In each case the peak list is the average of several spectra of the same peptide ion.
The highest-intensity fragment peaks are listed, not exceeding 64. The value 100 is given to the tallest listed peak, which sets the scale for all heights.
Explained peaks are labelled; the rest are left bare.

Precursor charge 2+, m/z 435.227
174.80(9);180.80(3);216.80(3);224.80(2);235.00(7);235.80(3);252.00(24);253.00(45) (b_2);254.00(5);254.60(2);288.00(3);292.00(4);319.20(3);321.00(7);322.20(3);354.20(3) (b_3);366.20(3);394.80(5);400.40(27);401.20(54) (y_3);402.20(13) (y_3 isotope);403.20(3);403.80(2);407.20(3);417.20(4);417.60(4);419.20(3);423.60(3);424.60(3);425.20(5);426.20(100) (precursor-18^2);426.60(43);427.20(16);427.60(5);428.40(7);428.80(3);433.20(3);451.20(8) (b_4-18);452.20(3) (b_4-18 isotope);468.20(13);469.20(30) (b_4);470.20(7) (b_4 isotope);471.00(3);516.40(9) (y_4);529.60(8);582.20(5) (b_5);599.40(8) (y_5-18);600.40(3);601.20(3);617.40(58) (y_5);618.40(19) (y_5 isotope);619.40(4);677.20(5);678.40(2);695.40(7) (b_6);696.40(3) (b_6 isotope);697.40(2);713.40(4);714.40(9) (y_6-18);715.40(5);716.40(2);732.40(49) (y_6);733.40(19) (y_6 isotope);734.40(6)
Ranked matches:
* HDTDLLR, 0.99
Formula: C36H60N12O13
Calculated mass: 868.4403 Da
Explained intensity: 62%

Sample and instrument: Origin (species): Danio rerio. Acquired with CID fragmentation. Expect fragment mass errors of up to 0.5 m/z.